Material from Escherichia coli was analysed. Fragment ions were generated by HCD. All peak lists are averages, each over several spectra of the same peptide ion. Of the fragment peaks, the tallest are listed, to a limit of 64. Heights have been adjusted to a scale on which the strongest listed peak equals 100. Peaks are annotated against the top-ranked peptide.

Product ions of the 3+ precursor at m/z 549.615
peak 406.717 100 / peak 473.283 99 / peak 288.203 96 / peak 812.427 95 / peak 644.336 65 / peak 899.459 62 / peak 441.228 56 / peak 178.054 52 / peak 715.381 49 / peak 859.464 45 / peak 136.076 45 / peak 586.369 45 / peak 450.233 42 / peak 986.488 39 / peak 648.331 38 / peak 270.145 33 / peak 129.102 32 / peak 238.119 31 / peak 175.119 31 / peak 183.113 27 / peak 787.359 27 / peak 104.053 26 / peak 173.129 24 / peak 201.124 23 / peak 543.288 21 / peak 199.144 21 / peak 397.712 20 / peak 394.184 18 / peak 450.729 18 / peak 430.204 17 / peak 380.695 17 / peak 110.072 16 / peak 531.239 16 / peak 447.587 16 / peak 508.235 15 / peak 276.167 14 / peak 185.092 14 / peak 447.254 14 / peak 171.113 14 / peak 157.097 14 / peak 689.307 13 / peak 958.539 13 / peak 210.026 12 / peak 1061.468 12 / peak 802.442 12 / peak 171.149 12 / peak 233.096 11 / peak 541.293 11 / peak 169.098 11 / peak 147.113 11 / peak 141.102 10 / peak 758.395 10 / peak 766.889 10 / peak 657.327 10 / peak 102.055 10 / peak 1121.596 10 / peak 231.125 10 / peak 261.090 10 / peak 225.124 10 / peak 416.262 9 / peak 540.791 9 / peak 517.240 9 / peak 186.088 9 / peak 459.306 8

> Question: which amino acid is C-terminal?
R = arginine.

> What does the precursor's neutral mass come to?
Neutral mass: 1645.823 Da; formula: (m/z − 1.00728) × 3.

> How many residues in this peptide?
It contains 14 residues.

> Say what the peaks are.
175.119 y1 +R; 288.203 y2 +L; 416.262 y3 +Q; 473.283 y4 +G; 586.369 y5 +I; 802.442 y7 +SE; 859.464 y8 +G; 958.539 y9 +V; 1121.596 y10 +Y; 758.395 y13^2 +EKH; 261.090 b2 +ME; 689.307 b5 +KHY; 1061.468 b9; 531.239 b9^2; 186.088 b3-18^2; 508.235 b4-18; 233.096 a2; 102.055 imm(E); 104.053 imm(M); 110.072 imm(H); 136.076 imm(Y)

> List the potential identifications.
{"MEKHYVGSEIGQLR": "99%"}

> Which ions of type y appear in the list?
y1, y2, y3, y4, y5, y7, y8, y9, y10 and y13.

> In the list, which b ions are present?
b2, b5 and b9.